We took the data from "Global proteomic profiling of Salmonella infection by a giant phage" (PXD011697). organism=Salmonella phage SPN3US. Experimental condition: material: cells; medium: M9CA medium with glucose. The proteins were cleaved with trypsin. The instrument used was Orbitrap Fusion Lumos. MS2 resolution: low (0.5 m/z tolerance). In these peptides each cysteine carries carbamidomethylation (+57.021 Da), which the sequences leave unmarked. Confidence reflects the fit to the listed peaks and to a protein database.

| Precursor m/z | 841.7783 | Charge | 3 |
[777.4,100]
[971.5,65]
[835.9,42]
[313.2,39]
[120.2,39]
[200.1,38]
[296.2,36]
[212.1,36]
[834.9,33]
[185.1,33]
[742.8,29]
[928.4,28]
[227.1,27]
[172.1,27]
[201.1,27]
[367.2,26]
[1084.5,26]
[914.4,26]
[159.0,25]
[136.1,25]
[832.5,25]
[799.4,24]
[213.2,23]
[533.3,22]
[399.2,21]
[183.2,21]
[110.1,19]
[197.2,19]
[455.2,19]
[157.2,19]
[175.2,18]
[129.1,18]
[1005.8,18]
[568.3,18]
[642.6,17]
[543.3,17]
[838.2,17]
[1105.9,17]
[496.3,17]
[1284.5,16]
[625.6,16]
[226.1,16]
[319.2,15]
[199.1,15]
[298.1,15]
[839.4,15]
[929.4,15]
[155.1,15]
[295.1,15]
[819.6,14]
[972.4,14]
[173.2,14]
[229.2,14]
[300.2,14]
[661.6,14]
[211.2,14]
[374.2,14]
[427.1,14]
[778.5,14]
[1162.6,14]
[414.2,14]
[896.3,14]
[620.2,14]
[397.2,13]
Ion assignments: y(1) +R at 175.2, y(3) +SG at 319.2, y(5) +TI at 533.3, y(7) +PF at 777.4, y(8) +H at 914.4, y(9) +G at 971.5, y(10) +L at 1084.5, y(14)^2 at 742.8, y(16)^2 +AL at 834.9, y(22)^2 at 1162.6, b(2) +QA at 200.1, b(3) +L at 313.2, b(12)^2 at 620.2, y(4)-H2O at 414.2, b(3)-H2O at 295.1, b(3)-NH3 at 296.2, b(4)-NH3 at 367.2, b(5)-NH3 at 496.3, a(2) at 172.1, y(1)-H2O or b(3)^2 at 157.2, y(15)^2 or y(23)^3 at 799.4, precursor-H2O^3 at 835.9, imm(H) at 110.1, imm(F) at 120.2, y(7)+i at 778.5, y(9)+i at 972.4
Call: QALAEDNLALAESLLGHPFTISGR 99%
Modifications: none; Molecular formula: C111H179N31O36; Theoretical neutral mass: 2522.3129 Da; Precursor error: +0.1 ppm; Intensity explained: 51%; Cleavages seen: 12 of 23; Order not fixed by the main ion series: Q1-A2, A4-L8, A9-L10, A11-E12, S13-L14, P18-F19, T20-I21, S22-G23